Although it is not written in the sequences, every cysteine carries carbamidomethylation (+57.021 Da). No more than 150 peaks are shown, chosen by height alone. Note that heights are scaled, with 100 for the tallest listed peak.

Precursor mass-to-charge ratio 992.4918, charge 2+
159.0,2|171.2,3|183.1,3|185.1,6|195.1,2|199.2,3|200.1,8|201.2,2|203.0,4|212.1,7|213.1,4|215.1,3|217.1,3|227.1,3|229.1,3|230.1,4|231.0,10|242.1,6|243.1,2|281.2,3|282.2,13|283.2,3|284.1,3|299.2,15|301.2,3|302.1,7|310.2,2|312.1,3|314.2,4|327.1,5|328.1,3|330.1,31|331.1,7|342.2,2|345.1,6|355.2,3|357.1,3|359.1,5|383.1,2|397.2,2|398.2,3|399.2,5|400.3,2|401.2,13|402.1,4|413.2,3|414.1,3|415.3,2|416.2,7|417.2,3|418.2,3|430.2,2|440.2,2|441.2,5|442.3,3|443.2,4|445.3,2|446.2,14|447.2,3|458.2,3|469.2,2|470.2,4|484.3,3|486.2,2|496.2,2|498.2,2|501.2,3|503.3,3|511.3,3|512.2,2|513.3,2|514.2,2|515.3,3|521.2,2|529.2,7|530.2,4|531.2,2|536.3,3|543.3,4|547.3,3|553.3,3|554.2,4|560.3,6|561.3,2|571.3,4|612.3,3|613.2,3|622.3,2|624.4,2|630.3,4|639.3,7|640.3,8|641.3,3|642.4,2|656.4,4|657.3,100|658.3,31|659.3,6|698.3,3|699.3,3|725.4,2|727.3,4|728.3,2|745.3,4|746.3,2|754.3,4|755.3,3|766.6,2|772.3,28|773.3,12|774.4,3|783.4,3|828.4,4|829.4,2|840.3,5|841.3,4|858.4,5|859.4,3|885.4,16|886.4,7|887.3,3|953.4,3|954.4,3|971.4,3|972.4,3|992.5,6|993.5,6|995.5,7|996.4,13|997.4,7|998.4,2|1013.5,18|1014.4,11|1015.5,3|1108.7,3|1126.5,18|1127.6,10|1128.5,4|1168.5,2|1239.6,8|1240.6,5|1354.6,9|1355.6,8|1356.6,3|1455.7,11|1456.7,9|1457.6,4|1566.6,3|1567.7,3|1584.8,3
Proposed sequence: DDVAQTDLLQIDPNFGSK[Label:13C(6)15N(2)] - confident, 99%
Mods: a heavy SILAC label on K18 | Elemental formula: C79[13C]6H134N20[15N]2O32 | Calculated mass: 1982.9676 Da | Share of listed intensity explained: 62% | Species: Homo sapiens | Precursor neutral mass: 1982.969 Da | Order not shown by the fragments: S17-K18
Explained peaks:
y6	657.3
y6 iso1	658.3
b3	330.1
y7	772.3
y10	1126.5
y9	1013.5
y8	885.4
y3	299.2
y4	446.2
b4	401.2
y9-NH3	996.4
y3-NH3	282.2
y7 iso1	773.3
y9 iso1	1014.4
y13	1455.7
y10 iso1	1127.6
b2	231.0
y12	1354.6
y13 iso1	1456.7
y11	1239.6
y6-NH3	640.3
y12 iso1	1355.6
b5	529.2
y8 iso1	886.4
y6-H2O	639.3
y9-NH3 iso1	997.4
a3	302.1
y9-H2O	995.5
y2	242.1
y5	560.3
b8	858.4
b8-H2O	840.3
y11 iso1	1240.6
b7	745.3
b7-H2O	727.3
b4 iso1	402.1
y7-H2O	754.3
b6	630.3
a2	203.0
y6-NH3 iso1	641.3
b6-H2O	612.3
y4 iso1	447.2
b5-H2O	511.3
a5	501.2
y3-H2O	281.2
b9	971.4
b9-NH3	954.4
b9-H2O	953.4
b3-H2O	312.1
b4-H2O	383.1
b7 iso1	746.3
y5 iso1	561.3

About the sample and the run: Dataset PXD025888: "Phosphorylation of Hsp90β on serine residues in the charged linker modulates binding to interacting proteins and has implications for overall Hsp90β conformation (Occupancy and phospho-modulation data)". Sample organism: Homo sapiens. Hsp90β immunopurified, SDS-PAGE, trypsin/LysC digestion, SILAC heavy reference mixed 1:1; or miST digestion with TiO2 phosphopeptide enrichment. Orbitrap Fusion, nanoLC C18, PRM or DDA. The instrument used was Orbitrap Fusion. Fragments were measured at unit resolution, so match them within 0.5 m/z.